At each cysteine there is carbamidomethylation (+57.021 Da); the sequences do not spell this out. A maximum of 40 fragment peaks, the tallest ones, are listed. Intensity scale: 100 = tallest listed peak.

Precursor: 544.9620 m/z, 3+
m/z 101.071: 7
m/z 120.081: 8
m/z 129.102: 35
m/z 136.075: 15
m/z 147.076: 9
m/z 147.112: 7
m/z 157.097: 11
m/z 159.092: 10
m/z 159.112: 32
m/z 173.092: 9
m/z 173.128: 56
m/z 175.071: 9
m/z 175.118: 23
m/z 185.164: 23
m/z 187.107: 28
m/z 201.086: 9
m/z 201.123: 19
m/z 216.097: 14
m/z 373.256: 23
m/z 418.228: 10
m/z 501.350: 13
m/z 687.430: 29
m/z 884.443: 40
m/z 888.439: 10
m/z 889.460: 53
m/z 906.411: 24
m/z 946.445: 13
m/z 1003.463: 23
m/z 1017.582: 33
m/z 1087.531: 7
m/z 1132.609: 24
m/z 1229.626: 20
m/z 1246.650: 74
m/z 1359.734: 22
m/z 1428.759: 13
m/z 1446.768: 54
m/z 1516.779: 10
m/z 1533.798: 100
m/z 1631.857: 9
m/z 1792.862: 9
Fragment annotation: int SS-CO (147.076); imm W (159.092); a2 (159.112); int SI-CO (173.128); int SS (175.071); y1 (175.118); b2 (187.107); int SI (201.123); y3 (373.256); y4 (501.350); y5 (687.430); b9 (946.445); y8 (1017.582); y9 (1132.609); y10-NH3 (1229.626); y10 (1246.650); y11 (1359.734); y12-H2O (1428.759); y12 (1446.768); y13-NH3 (1516.779); y13 (1533.798)
Sequence: VSSINDKSDWKVVR (confident, 99%)
Formula: C71H117N21O23 | Monoisotopic mass: 1631.8631 Da | Bond coverage: 10 of 13 | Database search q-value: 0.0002

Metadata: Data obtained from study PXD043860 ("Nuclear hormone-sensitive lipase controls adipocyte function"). The sample is from Homo sapiens. The protein sample was treated with trypsin for digestion. The instrument was Q Exactive. Processing: isotope clusters collapsed and converted to charge 1; other peaks left as measured.